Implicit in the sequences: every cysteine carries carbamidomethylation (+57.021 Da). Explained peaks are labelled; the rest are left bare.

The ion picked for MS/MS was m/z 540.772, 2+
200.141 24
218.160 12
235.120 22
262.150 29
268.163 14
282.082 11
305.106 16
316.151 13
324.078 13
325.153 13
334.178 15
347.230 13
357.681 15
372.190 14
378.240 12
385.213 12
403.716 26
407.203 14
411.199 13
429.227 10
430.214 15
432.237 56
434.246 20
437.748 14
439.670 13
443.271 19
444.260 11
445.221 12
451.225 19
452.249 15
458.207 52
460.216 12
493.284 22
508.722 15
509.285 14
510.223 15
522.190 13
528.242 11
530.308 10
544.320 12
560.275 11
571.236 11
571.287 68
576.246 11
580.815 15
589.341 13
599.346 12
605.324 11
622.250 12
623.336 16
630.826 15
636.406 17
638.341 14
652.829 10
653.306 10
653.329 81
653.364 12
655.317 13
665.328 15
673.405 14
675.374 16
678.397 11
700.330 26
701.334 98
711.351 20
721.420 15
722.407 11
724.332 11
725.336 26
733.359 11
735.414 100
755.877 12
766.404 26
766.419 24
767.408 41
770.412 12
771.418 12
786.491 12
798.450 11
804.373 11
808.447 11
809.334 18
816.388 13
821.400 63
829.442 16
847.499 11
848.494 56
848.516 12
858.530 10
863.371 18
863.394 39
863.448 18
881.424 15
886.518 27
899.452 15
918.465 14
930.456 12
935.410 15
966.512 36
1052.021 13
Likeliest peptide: unknown
Neutral mass: 1079.529 Da

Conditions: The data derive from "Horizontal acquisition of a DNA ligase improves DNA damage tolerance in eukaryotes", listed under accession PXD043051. Source organism: Adineta vaga. Experimental condition: material: whole animal soluble protein extract. The proteins underwent trypsin digestion. Instrument | timsTOF Pro.